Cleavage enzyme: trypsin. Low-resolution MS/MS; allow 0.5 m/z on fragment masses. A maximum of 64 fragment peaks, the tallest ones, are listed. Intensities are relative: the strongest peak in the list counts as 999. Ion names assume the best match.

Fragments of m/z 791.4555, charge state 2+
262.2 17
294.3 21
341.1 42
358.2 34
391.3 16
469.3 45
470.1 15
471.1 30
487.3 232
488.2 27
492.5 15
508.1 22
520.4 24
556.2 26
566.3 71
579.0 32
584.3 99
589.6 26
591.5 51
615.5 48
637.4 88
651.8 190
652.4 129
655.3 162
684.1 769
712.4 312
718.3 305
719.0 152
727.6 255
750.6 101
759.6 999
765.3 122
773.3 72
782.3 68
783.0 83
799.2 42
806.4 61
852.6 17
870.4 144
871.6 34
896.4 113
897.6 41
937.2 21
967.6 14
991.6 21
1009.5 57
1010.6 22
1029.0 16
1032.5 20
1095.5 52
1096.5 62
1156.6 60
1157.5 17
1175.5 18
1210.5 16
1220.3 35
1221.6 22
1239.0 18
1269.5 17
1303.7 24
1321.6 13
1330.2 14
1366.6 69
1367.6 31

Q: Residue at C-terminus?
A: Lysine, i.e. K.

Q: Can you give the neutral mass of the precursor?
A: It comes to 1580.896 Da, via (m/z − 1.00728) × 2.

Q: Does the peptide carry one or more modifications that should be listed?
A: Yes, the peptide carries oxidation on M5.

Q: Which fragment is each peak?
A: y_4 at 487.3, y_6 at 712.4, y_8 at 896.4, y_9 at 1009.5, y_10 at 1156.6, y_10^2+ at 579.0, y_12 at 1366.6, y_12^2+ at 684.1, b_8 at 870.4, b_10 at 1095.5, b_13^2+ at 718.3, y_4-H2O at 469.3, y_9-H2O at 991.6, b_5-NH3 at 556.2, b_12-NH3 at 1303.7, b_12-H2O^2+ at 651.8, y_4 isotope at 488.2, b_8 isotope at 871.6, y_8 isotope at 897.6, y_9 isotope at 1010.6, y_10 isotope at 1157.5, y_12 isotope at 1367.6

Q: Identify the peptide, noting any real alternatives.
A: SKPLM(+15.99)LIAPKPQDK - very high

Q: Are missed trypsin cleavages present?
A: Missed cleavages: none.

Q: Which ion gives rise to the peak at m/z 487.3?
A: The m/z 487.3 peak is y_4, meaning the last 4 residues (PQDK), charge 1+.

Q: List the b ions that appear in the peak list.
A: b8, b10 and b13.